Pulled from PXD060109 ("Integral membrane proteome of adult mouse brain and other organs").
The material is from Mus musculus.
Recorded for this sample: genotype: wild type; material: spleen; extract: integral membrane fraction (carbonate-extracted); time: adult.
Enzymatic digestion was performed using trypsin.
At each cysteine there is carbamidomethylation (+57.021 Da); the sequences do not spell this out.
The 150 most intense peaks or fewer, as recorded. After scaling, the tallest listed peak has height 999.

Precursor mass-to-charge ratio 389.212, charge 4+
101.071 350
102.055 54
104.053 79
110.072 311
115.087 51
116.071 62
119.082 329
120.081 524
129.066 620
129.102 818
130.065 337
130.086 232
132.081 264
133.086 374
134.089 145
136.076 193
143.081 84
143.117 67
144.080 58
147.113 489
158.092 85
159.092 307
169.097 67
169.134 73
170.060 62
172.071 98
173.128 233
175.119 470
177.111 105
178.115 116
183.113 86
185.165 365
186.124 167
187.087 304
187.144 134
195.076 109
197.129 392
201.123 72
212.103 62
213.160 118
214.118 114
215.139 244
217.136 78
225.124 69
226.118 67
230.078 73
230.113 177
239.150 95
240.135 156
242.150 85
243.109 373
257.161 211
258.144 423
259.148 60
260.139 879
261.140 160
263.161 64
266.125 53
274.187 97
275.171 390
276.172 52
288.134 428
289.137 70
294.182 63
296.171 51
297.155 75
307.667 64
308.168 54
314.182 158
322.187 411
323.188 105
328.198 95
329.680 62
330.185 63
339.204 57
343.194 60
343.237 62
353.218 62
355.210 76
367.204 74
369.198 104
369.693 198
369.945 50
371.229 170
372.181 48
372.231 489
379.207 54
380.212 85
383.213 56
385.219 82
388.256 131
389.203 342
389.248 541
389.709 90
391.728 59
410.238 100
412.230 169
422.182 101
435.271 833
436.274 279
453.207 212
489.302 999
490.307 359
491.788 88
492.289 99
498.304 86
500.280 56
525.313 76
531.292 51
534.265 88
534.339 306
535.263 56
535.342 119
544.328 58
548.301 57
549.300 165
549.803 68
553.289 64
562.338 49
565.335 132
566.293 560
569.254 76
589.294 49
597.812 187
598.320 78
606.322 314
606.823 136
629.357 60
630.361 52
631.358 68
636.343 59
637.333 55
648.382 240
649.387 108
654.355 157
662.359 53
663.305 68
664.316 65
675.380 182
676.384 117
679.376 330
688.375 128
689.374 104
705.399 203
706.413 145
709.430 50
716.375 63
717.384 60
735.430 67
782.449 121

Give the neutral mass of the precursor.
1552.819 Da, obtained as 4 × (m/z − 1.00728).

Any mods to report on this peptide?
No, none.

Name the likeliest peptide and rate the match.
TQLNDSLKEIHQK (0.99)

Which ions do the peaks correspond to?
129.10 is y1-H2O | 147.11 is y1 | 258.14 is y2-NH3 | 275.17 is y2 | 101.07 is Imm-Q | 606.32 is y10++ | 110.07 is Imm-H | 130.09 is y1-NH3 | 257.16 is y2-H2O | 597.81 is y10-NH3++ | 230.11 is b2 | 412.23 is y3 | 549.30 is y9++ | 654.36 is y5 | 606.82 is y10++ isotope | 782.45 is y6 | 492.29 is y8++ isotope | 328.20 is y8+++ | 491.79 is y8++ | 598.32 is y10-NH3++ isotope | 525.31 is y4 | 549.80 is y9++ isotope | 263.16 is y4++ | 212.10 is b2-H2O | 343.19 is b3 | 259.15 is y2-NH3 isotope | 636.34 is y5-H2O | 391.73 is y6++ | 383.21 is y6-NH3++ | 637.33 is y5-NH3 | 102.06 is Imm-E | 276.17 is y2 isotope
Probable co-eluting peptide: AGNVIFR (2+, m/z 388.72): 129.07 is b2 | 175.12 is y1 | 243.11 is b3 | 322.19 is y2 | 435.27 is y3 | 534.34 is y4 | 648.38 is y5 | 705.40 is y6